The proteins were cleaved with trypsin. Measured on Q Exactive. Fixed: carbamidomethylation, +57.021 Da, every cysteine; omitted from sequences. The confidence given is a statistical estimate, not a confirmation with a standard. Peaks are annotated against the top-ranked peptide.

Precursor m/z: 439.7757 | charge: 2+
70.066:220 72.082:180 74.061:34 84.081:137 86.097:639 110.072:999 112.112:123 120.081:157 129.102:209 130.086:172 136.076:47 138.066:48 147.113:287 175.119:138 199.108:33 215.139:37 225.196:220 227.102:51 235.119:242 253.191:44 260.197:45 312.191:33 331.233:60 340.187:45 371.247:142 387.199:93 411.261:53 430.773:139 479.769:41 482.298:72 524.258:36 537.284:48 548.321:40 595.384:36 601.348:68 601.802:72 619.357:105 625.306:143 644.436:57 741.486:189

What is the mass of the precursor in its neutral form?
877.537 Da, obtained as 2 × (m/z − 1.00728).

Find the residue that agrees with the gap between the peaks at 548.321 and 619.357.
Here the gap is 71.036, a match for alanine (A) with its residue mass of 71.037.

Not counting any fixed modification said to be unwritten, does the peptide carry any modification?
No modifications to list.

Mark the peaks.
147.113  y1 +K
260.197  y2 +I
331.233  y3 +A
644.436  y6 +TLV
741.486  y7 +P
371.247  y7(2+)
235.119  b2 +HP
548.321  b5 +TLV
619.357  b6 +A
129.102  y1-H2O
130.086  y1-NH3
601.348  b6-H2O
430.773  parent-H2O(2+)
199.108  internal-PT
215.139  internal-TL
312.191  internal-PTL
411.261  internal-PTLV
482.298  internal-PTLVA
595.384  internal-PTLVAI
70.066  imm(P)
72.082  imm(V)
74.061  imm(T)
84.081  imm(K-NH3)
86.097  imm(L/I)
110.072  imm(H)

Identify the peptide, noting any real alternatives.
HPTLVAIK 99%

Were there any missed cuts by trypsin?
Zero.